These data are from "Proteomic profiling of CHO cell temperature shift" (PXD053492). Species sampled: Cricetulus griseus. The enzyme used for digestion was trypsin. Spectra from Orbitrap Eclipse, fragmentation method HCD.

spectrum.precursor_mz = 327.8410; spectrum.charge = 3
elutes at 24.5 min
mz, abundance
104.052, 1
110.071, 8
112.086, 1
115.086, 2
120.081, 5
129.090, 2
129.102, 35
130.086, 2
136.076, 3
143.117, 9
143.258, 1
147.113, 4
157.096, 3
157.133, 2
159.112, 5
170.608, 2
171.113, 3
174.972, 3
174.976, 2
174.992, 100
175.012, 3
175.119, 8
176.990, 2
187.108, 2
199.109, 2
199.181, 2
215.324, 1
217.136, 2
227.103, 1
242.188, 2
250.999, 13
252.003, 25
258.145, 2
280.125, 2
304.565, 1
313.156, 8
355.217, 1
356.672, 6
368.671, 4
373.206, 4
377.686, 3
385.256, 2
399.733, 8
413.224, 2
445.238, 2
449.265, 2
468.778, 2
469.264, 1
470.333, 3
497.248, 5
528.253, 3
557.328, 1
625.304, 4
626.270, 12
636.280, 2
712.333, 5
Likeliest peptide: VGISPDTHR [0.99]
Formula: C41H68N14O14 | Calculated mass: 980.5039 Da | Error: -2.8 ppm | Intensity explained: 26% | Cleavages seen: 6 of 8 | Precursor neutral mass: 980.501 Da | Residues the ladder does not order: V1-G2, T7-H8
Peak identities:
110.071 → imm. H
112.086 → imm. R-NH3
129.102 → a2
157.096 → b2
175.119 → y1
242.188 → a3
258.145 → GIS internal
313.156 → y5++
356.672 → y6++
413.224 → y3
528.253 → y4
625.304 → y5
712.333 → y6